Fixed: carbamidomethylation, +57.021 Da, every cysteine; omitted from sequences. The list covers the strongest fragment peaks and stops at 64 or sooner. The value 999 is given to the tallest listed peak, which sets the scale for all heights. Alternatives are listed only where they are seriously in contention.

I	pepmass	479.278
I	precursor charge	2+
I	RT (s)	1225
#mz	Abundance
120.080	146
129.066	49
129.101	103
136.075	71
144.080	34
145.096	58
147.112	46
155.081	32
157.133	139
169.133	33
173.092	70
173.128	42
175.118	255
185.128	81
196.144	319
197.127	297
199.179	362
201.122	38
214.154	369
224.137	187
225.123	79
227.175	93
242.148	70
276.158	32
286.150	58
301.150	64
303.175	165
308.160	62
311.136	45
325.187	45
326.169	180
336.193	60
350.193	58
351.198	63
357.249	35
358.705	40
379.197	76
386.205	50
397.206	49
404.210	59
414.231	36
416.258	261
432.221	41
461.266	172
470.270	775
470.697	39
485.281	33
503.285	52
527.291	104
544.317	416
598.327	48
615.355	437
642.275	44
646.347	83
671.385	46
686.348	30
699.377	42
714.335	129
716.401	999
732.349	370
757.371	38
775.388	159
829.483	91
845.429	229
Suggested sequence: QLTAQLQR, very strong
PTMs: none
Chemical formula: C40H72N14O13
Protein match: RNA helicase (ddx-46, Q965K2)
Taxon: Caenorhabditis elegans
Stretches of unproven order: none
Assignments:
- 175.12: y1+
- 303.18: y2+
- 416.26: y3+
- 544.32: y4+
- 615.36: y5+
- 716.40: y6+
- 358.71: y6++
- 829.48: y7+
- 242.15: b2+
- 414.23: b4+
- 286.15: y2-NH3+
- 527.29: y4-NH3+
- 598.33: y5-NH3+
- 699.38: y6-NH3+
- 350.19: y6-NH3++
- 224.14: b2-H2O+
- 225.12: b2-NH3+
- 325.19: b3-H2O+
- 326.17: b3-NH3+
- 397.21: b4-NH3+
- 214.15: a2+
- 470.27: precursor-H2O++
- 145.10: int TA-CO
- 155.08: int TA-H2O
- 173.09: int TA
- 301.15: int TAQ

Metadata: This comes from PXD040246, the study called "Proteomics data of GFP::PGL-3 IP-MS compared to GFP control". Organism of origin: Caenorhabditis elegans. The sample: material: embryos; treatment: heat stress (26 °C); extract: GFP-Trap immunoprecipitation. The peptides come from proteins digested with trypsin. Instrument and fragmentation method: Orbitrap Exploris 480, HCD.